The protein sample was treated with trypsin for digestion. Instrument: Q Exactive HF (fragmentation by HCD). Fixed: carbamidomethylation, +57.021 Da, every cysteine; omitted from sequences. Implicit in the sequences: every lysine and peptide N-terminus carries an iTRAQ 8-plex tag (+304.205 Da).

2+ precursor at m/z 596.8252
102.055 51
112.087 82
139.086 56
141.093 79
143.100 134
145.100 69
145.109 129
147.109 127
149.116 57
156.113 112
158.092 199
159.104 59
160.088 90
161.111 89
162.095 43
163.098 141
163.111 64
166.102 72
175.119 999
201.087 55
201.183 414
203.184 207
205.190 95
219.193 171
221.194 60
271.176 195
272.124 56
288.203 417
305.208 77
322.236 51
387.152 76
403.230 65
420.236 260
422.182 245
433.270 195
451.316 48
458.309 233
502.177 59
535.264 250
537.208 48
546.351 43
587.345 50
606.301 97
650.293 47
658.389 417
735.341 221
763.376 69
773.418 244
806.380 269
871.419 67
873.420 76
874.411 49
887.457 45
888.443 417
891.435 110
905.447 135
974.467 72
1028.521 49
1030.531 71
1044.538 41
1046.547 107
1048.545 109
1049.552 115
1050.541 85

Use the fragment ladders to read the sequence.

Neutral mass 1191.636 Da (precursor m/z 596.8252, 2+).

For the y series, read from the C-terminus and start from water plus a proton (19.018):
y1 175.119: +156.101 = R
y2 288.203: +113.084 = L/I
y4 458.309: +170.106 = tentatively A + V, or G + L/I, order unknown
y5 587.345: +129.036 = maybe E
y6 658.389: +71.044 = A
y7 773.418: +115.029 = D
Gap from the last y ion to MH+: 419.23 = D with the terminal +304.21

b series, read from the N-terminus, beginning at a proton (1.007):
b1 420.236: +419.229 = D with the terminal +304.21
b2 535.264: +115.028 = D
b3 606.301: +71.037 = A
b4 735.341: +129.040 = maybe E
b5 806.380: +71.039 = A
b6 905.447: +99.067 = V
MH+ - H2O - last b ion: 269.19 = tentatively L/I + R, order unknown

From these steps alone: DDA<gap 129.040>AVLR. L = Leu or Ile.

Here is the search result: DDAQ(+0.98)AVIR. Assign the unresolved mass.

129.040 = Q(+0.98) (calculated 129.043)
Its calculated mass is 1191.640 Da, and the precursor gives 1191.636.

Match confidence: 99%
Annotated peaks: [(175.119, "y1"), (288.203, "y2"), (658.389, "y6"), (806.380, "b5"), (420.236, "b1"), (535.264, "b2"), (773.418, "y7"), (458.309, "y4"), (735.341, "b4"), (158.092, "y1-NH3"), (271.176, "y2-NH3"), (905.447, "b6"), (606.301, "b3"), (112.087, "imm. R-NH3"), (387.152, "int(DAQ(+0.98)A)"), (272.124, "int(AQ(+0.98)A)"), (201.087, "int(AQ(+0.98))"), (587.345, "y5"), (887.457, "b6-H2O")]